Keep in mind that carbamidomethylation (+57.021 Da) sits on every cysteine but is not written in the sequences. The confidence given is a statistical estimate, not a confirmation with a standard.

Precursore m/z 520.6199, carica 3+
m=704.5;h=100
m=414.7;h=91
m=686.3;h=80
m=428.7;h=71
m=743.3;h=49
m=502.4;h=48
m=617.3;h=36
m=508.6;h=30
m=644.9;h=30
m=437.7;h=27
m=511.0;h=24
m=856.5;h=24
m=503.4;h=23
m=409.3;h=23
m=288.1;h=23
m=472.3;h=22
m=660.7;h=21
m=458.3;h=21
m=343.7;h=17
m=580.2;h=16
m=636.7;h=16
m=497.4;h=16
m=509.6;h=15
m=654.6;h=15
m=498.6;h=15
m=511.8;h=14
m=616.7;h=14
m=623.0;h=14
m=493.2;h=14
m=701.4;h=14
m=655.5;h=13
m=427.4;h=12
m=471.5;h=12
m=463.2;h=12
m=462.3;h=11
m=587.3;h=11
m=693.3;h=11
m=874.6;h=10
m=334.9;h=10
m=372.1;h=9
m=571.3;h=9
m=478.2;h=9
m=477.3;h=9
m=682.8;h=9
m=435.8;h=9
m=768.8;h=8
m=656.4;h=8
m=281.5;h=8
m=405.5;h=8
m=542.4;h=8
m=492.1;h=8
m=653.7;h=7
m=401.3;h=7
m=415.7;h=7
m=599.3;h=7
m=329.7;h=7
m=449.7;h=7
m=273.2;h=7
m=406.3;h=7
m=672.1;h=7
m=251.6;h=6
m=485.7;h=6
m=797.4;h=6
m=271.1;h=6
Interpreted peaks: 288.1 -> y2, 401.3 -> y3, 502.4 -> y4, 251.6 -> y4++, 617.3 -> y5, 704.5 -> y6, 409.3 -> y7++, 874.6 -> y8, 437.7 -> y8++, 686.3 -> b6, 343.7 -> b6++, 743.3 -> b7, 372.1 -> b7++, 428.7 -> b8++, 472.3 -> b9++, 580.2 -> b11++, 636.7 -> b12++, 693.3 -> b13++, 271.1 -> y2-NH3, 599.3 -> y5-H2O, 571.3 -> b11-H2O++, 856.5 -> b8 or y8-H2O
Top hit: SDRDVLGISDTLIR 0.99
Molecular formula: C65H114N20O24; Calculated monoisotopic mass: 1558.8315 Da; Error: +4.1 ppm; Explained intensity: 51%; Backbone bonds with an ion: 8 of 13; Neutral mass: 1558.838 Da

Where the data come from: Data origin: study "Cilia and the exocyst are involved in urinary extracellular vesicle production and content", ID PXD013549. In terms of species, the sample is from Canis lupus familiaris. Proteolysis: trypsin. Source instrument: LTQ Orbitrap Elite. Low-resolution MS/MS; allow 0.5 m/z on fragment masses.